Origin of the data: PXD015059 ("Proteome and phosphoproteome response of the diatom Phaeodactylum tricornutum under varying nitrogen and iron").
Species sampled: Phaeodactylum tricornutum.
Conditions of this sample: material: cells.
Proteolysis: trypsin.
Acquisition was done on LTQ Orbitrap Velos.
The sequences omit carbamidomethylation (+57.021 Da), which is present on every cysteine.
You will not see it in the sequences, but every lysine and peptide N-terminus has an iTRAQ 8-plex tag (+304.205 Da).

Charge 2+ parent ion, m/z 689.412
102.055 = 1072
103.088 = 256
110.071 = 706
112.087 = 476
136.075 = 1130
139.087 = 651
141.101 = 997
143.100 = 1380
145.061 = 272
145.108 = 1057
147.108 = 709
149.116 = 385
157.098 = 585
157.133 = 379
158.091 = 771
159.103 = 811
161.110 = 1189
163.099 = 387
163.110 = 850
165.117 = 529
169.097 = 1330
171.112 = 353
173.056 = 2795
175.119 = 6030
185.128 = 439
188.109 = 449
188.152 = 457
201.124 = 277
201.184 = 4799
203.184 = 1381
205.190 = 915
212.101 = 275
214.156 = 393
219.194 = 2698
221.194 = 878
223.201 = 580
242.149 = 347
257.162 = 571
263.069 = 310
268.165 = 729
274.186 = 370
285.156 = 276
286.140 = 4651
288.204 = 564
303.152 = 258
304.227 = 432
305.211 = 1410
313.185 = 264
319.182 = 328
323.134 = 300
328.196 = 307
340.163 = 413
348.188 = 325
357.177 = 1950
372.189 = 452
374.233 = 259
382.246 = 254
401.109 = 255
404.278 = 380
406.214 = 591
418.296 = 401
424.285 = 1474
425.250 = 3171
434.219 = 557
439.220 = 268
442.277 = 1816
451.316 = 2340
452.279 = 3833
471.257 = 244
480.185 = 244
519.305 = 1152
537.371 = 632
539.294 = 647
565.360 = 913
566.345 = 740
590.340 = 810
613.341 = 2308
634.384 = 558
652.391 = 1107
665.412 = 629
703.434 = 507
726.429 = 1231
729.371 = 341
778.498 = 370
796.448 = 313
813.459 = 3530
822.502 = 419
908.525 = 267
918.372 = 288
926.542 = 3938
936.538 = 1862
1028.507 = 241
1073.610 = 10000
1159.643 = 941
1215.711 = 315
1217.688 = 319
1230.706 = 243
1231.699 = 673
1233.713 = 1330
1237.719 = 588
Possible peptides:
#1 FLSIGNPAVR 99%
Molecular formula: C56[13C]7H104N17[15N]O16; Calculated mass: 1376.8083 Da; Intensity explained: 37%; Backbone bonds with an ion: 8 of 9; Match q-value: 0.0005; Protein match: LrgB-like protein (PTTT1_LOCUS11163, A0A8J9X4F7); Protein positions: 399-408; Protein's organism: Phaeodactylum tricornutum; Measured neutral mass: 1376.809 Da
Assignments: 112.087 -> Imm-R-NH3, 158.091 -> y1-NH3, 175.119 -> y1, 257.162 -> y2-NH3, 268.165 -> int PAV, 274.186 -> y2, 285.156 -> int IGN, 305.211 -> cleaved tag, 328.196 -> y3-NH3, 340.163 -> int GNPA, 372.189 -> int SIGN, 424.285 -> a1, 425.250 -> y4-NH3, 442.277 -> y4, 452.279 -> b1, 537.371 -> a2, 539.294 -> y5-NH3, 565.360 -> b2, 613.341 -> y6, 634.384 -> b3-H2O, 652.391 -> b3, 726.429 -> y7, 813.459 -> y8, 822.502 -> b5, 908.525 -> y9-H2O, 926.542 -> y9, 936.538 -> b6